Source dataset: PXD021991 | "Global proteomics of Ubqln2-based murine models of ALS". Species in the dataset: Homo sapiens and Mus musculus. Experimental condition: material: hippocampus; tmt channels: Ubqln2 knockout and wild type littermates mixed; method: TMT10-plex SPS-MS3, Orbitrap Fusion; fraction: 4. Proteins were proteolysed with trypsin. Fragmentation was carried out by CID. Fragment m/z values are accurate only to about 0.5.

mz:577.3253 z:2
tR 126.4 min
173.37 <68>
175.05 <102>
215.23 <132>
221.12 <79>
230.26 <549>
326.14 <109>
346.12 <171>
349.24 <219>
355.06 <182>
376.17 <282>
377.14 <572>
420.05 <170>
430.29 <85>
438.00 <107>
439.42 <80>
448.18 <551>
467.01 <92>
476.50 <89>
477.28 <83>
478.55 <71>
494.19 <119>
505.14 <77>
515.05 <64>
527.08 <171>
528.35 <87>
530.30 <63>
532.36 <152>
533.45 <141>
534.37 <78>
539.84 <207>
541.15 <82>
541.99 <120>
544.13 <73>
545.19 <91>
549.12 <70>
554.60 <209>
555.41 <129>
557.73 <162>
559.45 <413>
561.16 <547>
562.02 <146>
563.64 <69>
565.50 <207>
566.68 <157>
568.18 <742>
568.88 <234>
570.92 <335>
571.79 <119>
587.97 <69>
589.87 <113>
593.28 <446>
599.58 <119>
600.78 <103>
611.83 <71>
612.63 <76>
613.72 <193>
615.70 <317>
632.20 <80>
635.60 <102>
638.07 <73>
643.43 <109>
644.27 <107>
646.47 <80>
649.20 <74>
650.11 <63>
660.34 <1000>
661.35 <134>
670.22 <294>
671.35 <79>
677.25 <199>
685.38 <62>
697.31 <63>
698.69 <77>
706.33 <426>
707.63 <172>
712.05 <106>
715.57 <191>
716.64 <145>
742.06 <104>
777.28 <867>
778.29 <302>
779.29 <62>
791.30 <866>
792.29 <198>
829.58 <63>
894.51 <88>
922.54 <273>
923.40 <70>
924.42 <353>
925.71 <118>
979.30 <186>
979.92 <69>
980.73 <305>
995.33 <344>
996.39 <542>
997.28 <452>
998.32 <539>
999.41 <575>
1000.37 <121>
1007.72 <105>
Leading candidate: [TMT6plex]-FAIVMMGR
Confidence: 99%
Close rivals: n/a
PTMs: a TMT 6/10/11-plex tag on the N-terminus; Theoretical neutral mass: 1152.6350 Da; Precursor error: +0.9 ppm; Bonds covered: 7 of 7; Stretches of unproven order: none
Peak labels: 175.05 y1 | 349.24 a1 | 377.14 b1 | 420.05 a2 | 430.29 b2-H2O | 448.18 b2 | 494.19 y4 | 561.16 b3 | 562.02 b3 isotope | 568.18 precursor-H2O 2+ | 593.28 y5 | 660.34 b4 | 661.35 b4 isotope | 706.33 y6 | 777.28 y7 | 778.29 y7 isotope | 791.30 b5 | 792.29 b5 isotope | 922.54 b6 | 923.40 b6 isotope | 979.30 b7